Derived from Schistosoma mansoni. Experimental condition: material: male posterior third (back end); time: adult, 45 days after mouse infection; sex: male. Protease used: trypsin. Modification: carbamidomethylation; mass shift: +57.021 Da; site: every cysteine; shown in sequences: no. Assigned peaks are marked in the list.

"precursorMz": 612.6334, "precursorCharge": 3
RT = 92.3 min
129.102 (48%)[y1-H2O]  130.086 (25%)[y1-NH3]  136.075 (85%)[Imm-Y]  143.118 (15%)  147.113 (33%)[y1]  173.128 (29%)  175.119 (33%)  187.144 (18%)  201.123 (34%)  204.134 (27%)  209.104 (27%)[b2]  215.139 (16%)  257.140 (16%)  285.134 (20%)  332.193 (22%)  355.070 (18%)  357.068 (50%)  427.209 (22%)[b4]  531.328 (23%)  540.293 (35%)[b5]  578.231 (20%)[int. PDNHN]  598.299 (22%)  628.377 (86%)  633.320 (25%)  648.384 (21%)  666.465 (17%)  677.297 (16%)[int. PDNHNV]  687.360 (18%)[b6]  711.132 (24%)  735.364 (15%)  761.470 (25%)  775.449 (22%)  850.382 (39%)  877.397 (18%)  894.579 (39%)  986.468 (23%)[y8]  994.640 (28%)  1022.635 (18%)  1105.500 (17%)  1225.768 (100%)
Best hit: HAFALFYPDNHNVYK (90%)
Matched intensity: 30%
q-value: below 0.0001
Neutral mass: 1834.878 Da
Order not fixed by the main ion series: H1-A2, F3-A4, P8-Y14